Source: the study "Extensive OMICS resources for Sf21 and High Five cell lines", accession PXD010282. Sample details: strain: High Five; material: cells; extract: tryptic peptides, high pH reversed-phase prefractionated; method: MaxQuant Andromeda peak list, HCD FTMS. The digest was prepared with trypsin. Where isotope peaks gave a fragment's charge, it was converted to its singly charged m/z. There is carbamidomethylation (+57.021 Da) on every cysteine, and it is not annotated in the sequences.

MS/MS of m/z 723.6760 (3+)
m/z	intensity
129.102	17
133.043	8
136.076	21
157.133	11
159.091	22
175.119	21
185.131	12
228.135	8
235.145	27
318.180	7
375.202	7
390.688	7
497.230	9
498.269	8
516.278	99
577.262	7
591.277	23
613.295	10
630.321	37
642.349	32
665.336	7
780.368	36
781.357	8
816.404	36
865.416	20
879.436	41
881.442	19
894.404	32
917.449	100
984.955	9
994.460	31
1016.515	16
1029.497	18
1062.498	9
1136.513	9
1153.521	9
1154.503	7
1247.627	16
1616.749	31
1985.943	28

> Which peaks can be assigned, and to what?
y8: 917.449
y5: 516.278
b8: 879.436
y6: 630.321
y7: 816.404
b7: 780.368
W immonium: 159.091
y1-H2O: 129.102
y9: 1016.515
y6-NH3: 613.295
b10: 1153.521
C(cam) immonium: 133.043
y5-H2O: 498.269
b2: 228.135
y3: 318.180
b10++: 577.262
b7++: 390.688
b6: 665.336

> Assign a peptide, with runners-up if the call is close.
LNAHTQDVNCVTWNPTGNK 99%

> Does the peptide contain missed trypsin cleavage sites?
Zero missed sites.

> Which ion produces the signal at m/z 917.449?
m/z 917.449 is due to y8, that is, the last 8 residues (TWNPTGNK), charge 1+.

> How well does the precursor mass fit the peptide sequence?
Using the theoretical m/z of 723.6762, one obtains an error of -0.3 ppm.